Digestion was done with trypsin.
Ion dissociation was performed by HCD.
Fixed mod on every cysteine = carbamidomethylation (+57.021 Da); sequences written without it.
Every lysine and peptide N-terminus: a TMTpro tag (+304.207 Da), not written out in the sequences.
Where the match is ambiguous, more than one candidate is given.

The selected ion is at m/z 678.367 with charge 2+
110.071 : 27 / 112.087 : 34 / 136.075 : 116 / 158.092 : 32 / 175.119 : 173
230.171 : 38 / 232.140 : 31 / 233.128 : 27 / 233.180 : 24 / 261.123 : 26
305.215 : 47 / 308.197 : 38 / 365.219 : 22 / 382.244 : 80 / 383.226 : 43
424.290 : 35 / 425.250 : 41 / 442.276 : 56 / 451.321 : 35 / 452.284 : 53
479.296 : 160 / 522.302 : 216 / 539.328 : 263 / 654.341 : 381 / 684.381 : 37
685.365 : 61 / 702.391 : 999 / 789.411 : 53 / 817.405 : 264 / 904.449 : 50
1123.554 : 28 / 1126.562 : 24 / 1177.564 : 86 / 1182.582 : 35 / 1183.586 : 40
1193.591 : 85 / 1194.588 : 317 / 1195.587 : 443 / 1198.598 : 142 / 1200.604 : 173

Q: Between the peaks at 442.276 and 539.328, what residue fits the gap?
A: The separation is 97.052, consistent with proline (P) at residue mass 97.053.

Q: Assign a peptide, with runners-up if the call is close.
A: FSDYPPLGR (firm, 99%)

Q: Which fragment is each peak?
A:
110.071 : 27 unknown / 112.087 : 34 imm R-17 / 136.075 : 116 imm Y / 158.092 : 32 y1-17 / 175.119 : 173 y1
230.171 : 38 unknown / 232.140 : 31 y2 / 233.128 : 27 int. YP-28 / 233.180 : 24 unknown / 261.123 : 26 int. YP
305.215 : 47 tag ion / 308.197 : 38 int. PPL / 365.219 : 22 int. PPLG / 382.244 : 80 unknown / 383.226 : 43 unknown
424.290 : 35 a1 / 425.250 : 41 y4-17 / 442.276 : 56 y4 / 451.321 : 35 unknown / 452.284 : 53 b1
479.296 : 160 unknown / 522.302 : 216 y5-17 / 539.328 : 263 y5 / 654.341 : 381 b3 / 684.381 : 37 unknown
685.365 : 61 y6-17 / 702.391 : 999 y6 / 789.411 : 53 a4 / 817.405 : 264 b4 / 904.449 : 50 y8
1123.554 : 28 unknown / 1126.562 : 24 unknown / 1177.564 : 86 unknown / 1182.582 : 35 unknown / 1183.586 : 40 unknown
1193.591 : 85 unknown / 1194.588 : 317 unknown / 1195.587 : 443 unknown / 1198.598 : 142 unknown / 1200.604 : 173 unknown

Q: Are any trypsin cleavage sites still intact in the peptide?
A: No site was missed.

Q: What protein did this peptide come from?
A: Elongation factor 1-alpha 1 (EEF1A1, P68104), residues 415 to 423; number of other genes with the same peptide: 1.

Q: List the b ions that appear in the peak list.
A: b1, b3 and b4.

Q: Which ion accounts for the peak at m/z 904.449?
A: The annotation at m/z 904.449 is y8, which stands for the last 8 residues (SDYPPLGR), charge 1+.